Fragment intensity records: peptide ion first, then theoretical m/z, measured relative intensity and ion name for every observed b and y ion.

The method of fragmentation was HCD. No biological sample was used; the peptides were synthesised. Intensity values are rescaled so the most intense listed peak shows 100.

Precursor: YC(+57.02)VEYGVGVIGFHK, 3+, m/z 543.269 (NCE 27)
147.113  8.0 [y1+]
284.172  14.0 [y2+]
301.176  19.0 [y5++]
324.101  44.0 [b2+]
350.711  7.0 [y6++]
379.221  32.0 [y7++]
423.170  7.0 [b3+]
428.756  6.0 [y8++]
431.240  6.0 [y3+]
457.266  8.0 [y9++]
488.262  55.0 [y4+]
538.798  30.0 [y10++]
552.212  14.0 [b4+]
601.346  74.0 [y5+]
603.319  20.0 [y11++]
652.854  67.0 [y12++]
700.414  13.0 [y6+]
732.869  35.0 [y13++]
757.436  100.0 [y7+]
772.297  40.0 [b6+]
856.504  9.0 [y8+]
913.525  23.0 [y9+]
928.387  26.0 [b8+]
1027.455  7.0 [b9+]
1076.589  22.0 [y10+]
1205.631  8.0 [y11+]

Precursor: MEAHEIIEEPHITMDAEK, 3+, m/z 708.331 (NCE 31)
147.113  47.0 [y1+]
261.090  32.0 [b2+]
276.155  12.0 [y2+]
332.127  8.0 [b3+]
347.193  44.0 [y3+]
462.219  9.0 [y4+]
469.186  30.0 [b4+]
472.729  39.0 [y8++]
477.223  5.0 [b8++]
521.255  100.0 [y9++]
541.745  4.0 [b9++]
585.777  5.0 [y10++]
590.271  3.0 [b10++]
593.260  14.0 [y5+]
598.229  46.0 [b5+]
658.801  45.0 [b11++]
694.308  67.0 [y6+]
706.840  22.0 [y12++]
711.313  53.0 [b6+]
715.343  13.0 [b12++]
763.382  21.0 [y13++]
765.867  11.0 [b13++]
807.392  68.0 [y7+]
824.397  31.0 [b7+]
827.903  20.0 [y14++]
831.387  2.0 [b14++]
888.900  25.0 [b15++]
896.433  18.0 [y15++]
924.419  13.0 [b16++]
931.951  8.0 [y16++]
944.451  22.0 [y8+]
953.440  32.0 [b8+]
988.940  10.0 [b17++]
996.473  3.0 [y17++]
1041.503  52.0 [y9+]
1082.482  41.0 [b9+]
1170.546  6.0 [y10+]
1179.535  12.0 [b10+]
1299.589  13.0 [y11+]
1316.594  3.0 [b11+]
1412.673  8.0 [y12+]
1525.757  6.0 [y13+]

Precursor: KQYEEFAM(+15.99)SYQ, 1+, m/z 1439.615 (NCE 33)
147.076  14.0 [y1+]
257.161  18.0 [b2+]
310.140  20.0 [y2+]
397.172  7.0 [y3+]
420.224  18.0 [b3+]
544.207  9.0 [y4+]
549.267  30.0 [b4+]
678.309  65.0 [b5+]
825.378  72.0 [b6+]
896.415  100.0 [b7+]
1043.450  16.0 [b8+]
1130.482  12.0 [b9+]
1293.546  17.0 [b10+]

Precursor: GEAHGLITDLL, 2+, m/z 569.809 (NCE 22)
132.102  28.0 [y1+]
245.186  22.0 [y2+]
360.213  4.0 [y3+]
390.206  1.0 [b8++]
395.167  1.0 [b4+]
447.719  54.0 [b9++]
461.261  8.0 [y4+]
504.261  85.0 [b10++]
541.298  2.0 [y10++]
565.273  7.0 [b6+]
574.345  2.0 [y5+]
678.357  28.0 [b7+]
779.405  11.0 [b8+]
894.432  100.0 [b9+]
1007.516  58.0 [b10+]

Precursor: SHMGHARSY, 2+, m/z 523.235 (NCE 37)
182.081  3.0 [y1+]
207.084  5.0 [b4++]
225.098  100.0 [b2+]
269.113  8.0 [y2+]
317.159  3.0 [y5++]
356.139  17.0 [b3+]
425.214  5.0 [y3+]
479.719  14.0 [y8++]
496.251  10.0 [y4+]
633.310  12.0 [y5+]
690.332  66.0 [y6+]
821.372  95.0 [y7+]

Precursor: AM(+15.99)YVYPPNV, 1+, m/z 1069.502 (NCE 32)
219.080  9.0 [b2+]
232.129  2.0 [y2+]
329.182  14.0 [y3+]
382.143  17.0 [b3+]
426.235  100.0 [y4+]
481.212  7.0 [b4+]
589.298  5.0 [y5+]
644.275  1.0 [b5+]

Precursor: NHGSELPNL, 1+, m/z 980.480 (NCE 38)
252.109  100.0 [b2+]
309.131  27.0 [b3+]
343.198  24.0 [y3+]
396.163  27.0 [b4+]
525.205  68.0 [b5+]
638.289  30.0 [b6+]

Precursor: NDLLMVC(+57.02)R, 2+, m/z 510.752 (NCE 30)
175.119  13.0 [y1+]
230.077  53.0 [b2+]
335.150  11.0 [y2+]
343.161  58.0 [b3+]
434.218  29.0 [y3+]
456.245  5.0 [b4+]
565.258  100.0 [y4+]
678.343  96.0 [y5+]
791.427  42.0 [y6+]
906.454  6.0 [y7+]